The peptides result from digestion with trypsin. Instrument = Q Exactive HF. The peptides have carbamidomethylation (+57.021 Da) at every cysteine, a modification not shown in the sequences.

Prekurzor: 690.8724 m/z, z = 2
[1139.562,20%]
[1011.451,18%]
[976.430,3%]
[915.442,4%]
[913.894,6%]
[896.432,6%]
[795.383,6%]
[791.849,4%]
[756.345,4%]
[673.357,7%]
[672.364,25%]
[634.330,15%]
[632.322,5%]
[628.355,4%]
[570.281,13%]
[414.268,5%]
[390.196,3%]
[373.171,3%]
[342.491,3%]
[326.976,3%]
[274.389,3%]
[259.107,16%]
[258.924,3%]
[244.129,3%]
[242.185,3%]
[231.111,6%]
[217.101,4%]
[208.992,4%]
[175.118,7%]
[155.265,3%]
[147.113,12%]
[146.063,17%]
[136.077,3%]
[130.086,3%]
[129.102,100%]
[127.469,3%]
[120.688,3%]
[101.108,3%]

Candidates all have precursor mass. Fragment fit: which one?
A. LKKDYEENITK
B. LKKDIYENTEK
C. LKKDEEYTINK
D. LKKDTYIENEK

Option D. How many b and y ions match? 7 for A, 7 for B, 7 for C and 10 for D.

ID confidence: very strong
Annotation:
imm(K): 101.108
y1-H2O: 129.102
y1-NH3: 130.086
imm(Y): 136.077
y1: 147.113
b2: 242.185
y3-NH3: 373.171
y3: 390.196
y9^2: 570.281
y5: 632.322
y10^2: 634.330
y6: 795.383
y7: 896.432
y8: 1011.451
y9: 1139.562